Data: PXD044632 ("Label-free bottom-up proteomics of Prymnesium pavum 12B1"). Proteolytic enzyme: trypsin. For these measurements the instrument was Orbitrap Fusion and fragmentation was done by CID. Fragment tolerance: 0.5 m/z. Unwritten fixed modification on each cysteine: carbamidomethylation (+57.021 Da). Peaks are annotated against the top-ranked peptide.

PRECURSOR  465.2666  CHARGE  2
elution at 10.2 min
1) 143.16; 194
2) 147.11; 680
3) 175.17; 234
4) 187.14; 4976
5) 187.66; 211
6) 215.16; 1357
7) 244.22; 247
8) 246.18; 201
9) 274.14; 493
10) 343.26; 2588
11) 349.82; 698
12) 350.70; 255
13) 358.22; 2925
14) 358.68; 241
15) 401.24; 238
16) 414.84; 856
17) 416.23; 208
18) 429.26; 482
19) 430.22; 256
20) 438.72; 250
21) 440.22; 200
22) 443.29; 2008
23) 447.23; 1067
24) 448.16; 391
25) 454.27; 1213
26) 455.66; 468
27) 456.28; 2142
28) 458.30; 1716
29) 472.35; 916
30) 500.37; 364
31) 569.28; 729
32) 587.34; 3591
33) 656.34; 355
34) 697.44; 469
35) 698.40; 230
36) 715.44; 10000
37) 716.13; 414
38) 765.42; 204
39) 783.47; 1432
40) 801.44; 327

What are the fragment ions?
* 147.11 = y1
* 246.18 = y2
* 472.35 = y4
* 587.34 = y5
* 715.44 = y6
* 358.22 = y6(2+)
* 414.84 = y7(2+)
* 215.16 = b2
* 458.30 = b4
* 783.47 = b7
* 454.27 = y4-H2O
* 697.44 = y6-H2O
* 440.22 = b4-H2O
* 765.42 = b7-H2O
* 187.14 = a2
* 656.34 = a6
* 343.26 = y3 or b3
* 456.28 = p-H2O(2+)

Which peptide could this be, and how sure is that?
TIKDEPVK
How sure: 0.99

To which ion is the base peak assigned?
Assignment for m/z 715.44: y6, i.e. the last 6 residues (KDEPVK), charge 1+.